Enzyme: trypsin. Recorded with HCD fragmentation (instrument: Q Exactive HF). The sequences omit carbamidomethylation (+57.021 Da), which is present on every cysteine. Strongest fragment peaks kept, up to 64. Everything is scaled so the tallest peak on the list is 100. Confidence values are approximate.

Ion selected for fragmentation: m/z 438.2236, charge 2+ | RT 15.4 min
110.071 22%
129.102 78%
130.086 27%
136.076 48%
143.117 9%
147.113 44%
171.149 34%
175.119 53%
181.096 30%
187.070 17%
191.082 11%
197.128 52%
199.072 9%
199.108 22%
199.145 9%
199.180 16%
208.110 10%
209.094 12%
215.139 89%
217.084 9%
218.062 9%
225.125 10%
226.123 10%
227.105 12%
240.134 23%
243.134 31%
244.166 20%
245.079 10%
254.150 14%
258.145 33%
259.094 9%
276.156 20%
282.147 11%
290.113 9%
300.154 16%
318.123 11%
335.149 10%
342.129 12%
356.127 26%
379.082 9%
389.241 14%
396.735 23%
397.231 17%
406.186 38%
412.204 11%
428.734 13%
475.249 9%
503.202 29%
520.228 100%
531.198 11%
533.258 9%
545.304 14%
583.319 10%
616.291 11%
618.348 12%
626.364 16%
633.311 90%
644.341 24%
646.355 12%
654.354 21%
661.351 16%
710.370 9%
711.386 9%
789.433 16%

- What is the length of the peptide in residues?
  Peptide length = 7 residues.

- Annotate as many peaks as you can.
  175.119 y1; 335.149 y2; 406.186 y3; 520.228 y4; 633.311 y5; 243.134 b2; 318.123 y2-NH3; 503.202 y4-NH3; 616.291 y5-NH3; 225.125 b2-H2O; 215.139 a2

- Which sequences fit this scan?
  ELLNACR, probability 99%